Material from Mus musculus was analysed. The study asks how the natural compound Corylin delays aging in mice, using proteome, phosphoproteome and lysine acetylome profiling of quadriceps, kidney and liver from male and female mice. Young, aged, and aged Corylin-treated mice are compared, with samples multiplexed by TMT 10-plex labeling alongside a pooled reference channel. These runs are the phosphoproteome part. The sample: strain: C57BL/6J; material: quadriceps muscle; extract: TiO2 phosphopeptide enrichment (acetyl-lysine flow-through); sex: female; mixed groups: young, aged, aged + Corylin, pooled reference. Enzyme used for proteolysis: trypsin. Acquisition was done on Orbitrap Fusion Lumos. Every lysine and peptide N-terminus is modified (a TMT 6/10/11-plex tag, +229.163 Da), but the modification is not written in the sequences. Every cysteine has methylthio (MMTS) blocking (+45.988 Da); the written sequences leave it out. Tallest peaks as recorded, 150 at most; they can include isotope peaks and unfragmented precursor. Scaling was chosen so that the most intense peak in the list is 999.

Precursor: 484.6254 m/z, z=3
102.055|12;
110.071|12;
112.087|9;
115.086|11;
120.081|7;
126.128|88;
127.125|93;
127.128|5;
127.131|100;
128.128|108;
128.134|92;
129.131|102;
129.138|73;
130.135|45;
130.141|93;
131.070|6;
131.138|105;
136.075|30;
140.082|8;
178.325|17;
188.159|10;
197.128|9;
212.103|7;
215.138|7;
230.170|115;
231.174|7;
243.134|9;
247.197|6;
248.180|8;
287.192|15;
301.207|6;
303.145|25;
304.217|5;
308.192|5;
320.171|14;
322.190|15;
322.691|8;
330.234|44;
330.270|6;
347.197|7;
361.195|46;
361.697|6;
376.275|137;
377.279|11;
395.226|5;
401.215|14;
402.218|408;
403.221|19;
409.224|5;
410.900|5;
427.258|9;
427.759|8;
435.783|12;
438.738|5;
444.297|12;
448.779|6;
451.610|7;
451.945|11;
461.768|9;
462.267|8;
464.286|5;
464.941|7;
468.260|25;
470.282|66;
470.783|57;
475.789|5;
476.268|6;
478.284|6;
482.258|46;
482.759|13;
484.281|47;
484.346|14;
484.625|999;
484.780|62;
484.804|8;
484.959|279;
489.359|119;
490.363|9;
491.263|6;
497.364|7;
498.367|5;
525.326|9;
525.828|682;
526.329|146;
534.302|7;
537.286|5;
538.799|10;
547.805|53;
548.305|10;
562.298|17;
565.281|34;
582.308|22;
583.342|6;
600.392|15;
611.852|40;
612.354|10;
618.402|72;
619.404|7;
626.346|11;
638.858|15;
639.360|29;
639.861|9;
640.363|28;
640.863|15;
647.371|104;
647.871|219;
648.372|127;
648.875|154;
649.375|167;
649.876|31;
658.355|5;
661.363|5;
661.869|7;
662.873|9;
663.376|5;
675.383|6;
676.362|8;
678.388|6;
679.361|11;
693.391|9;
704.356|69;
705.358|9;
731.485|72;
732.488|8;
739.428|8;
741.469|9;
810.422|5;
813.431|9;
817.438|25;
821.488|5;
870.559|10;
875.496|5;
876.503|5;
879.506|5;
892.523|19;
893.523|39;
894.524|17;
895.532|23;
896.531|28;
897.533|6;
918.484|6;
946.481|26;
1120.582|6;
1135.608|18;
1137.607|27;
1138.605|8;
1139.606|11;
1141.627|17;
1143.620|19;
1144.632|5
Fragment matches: parent+++ 484.63, y6++ 525.83, b2 402.22, parent+++ isotope 484.96, y6++ isotope 526.33, y1 376.28, y2 489.36, whole tag 230.17, tag reporter 128.13, tag reporter 131.14, tag reporter 129.13, tag reporter 127.13, tag reporter 130.14, tag reporter 127.13, tag reporter 128.13, tag reporter 126.13, tag reporter 129.14, y3 618.40, y4 731.49, b4-NH3 704.36, b4++ 361.20, b6++ 482.26, tag reporter 130.14, b3 565.28, Y immonium 136.08, b6-NH3 946.48, b5-NH3 817.44, b2 isotope 403.22, int. YRLE 562.30, y3-H2O 600.39, b1 287.19, int. YR 320.17, b6++ isotope 482.76, y5-NH3++ 435.78, E immonium 102.06, y5++ 444.30, y1 isotope 377.28, b7++ 538.80, y5-NH3 870.56, y2 isotope 490.36, R-NH3 immonium 112.09, b4-NH3 isotope 705.36, int. LE 243.13, y4 isotope 732.49, whole tag isotope 231.17, int. LE-CO 215.14, y3 isotope 619.40, y7++ 583.34, b4++ isotope 361.70, tag reporter 127.13, a3 537.29, b5-NH3++ 409.22
Interpretation: GDYRLEIK (firm)
PTMs: only the fixed ones
Molecular formula: C60[13C]8H112N14[15N]2O18
Precursor error: -0.4 ppm
Matched intensity: 68%
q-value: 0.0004
Residues whose order the peaks leave open: none